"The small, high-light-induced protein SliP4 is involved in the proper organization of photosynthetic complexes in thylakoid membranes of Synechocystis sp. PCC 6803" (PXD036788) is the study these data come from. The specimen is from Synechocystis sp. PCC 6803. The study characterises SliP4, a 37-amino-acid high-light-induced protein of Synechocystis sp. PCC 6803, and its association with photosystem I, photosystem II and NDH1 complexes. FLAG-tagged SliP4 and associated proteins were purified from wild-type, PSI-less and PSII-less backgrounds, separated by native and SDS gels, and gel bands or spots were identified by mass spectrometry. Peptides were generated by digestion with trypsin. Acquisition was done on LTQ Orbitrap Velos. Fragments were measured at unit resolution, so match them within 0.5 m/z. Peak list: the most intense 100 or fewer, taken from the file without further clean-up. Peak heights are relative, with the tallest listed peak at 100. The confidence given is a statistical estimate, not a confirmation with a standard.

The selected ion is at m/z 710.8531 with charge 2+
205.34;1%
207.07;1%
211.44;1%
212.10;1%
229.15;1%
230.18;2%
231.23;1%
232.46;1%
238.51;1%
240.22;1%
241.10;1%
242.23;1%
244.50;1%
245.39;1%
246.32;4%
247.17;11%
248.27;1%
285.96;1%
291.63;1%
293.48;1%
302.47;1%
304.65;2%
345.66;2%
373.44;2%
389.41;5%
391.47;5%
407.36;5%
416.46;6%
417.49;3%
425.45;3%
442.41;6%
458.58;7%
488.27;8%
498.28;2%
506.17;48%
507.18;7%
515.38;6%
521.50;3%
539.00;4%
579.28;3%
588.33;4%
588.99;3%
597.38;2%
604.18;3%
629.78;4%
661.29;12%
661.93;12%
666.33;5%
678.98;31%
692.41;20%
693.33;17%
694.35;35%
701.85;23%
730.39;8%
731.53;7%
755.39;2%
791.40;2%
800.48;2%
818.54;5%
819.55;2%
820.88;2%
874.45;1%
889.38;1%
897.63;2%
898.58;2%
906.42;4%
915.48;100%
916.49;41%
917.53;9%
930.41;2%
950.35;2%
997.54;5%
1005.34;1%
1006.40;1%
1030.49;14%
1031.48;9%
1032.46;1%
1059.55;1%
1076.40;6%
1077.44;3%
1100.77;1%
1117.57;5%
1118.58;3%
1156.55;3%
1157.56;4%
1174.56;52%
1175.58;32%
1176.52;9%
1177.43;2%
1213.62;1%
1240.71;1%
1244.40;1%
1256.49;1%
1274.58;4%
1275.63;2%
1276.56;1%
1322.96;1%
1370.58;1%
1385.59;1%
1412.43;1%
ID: VM(+15.99)GSDPSTDVAVVK (0.99)
Molecular formula: C59H101N15O23S | Precursor mass error: +0.1 ppm | Intensity explained: 55% | Bond coverage: 9 of 13 | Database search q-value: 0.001 | Precursor neutral mass: 1419.692 Da | Stretches of unproven order: S7-D9, V10-A11
Peak assignments:
- 515.38: y5
- 818.54: y8
- 915.48: y9
- 1030.49: y10
- 1117.57: y11
- 1174.56: y12
- 661.29: y13++
- 247.17: b2
- 506.17: b5
- 906.42: b9
- 1076.40: b11
- 1274.58: b13
- 498.28: y5-NH3
- 1156.55: y12-H2O
- 488.27: b5-H2O
- 701.85: p-H2O++
- 507.18: b5 isotope
- 819.55: y8 isotope
- 916.49: y9 isotope
- 1031.48: y10 isotope
- 1077.44: b11 isotope
- 1118.58: y11 isotope
- 1275.63: b13 isotope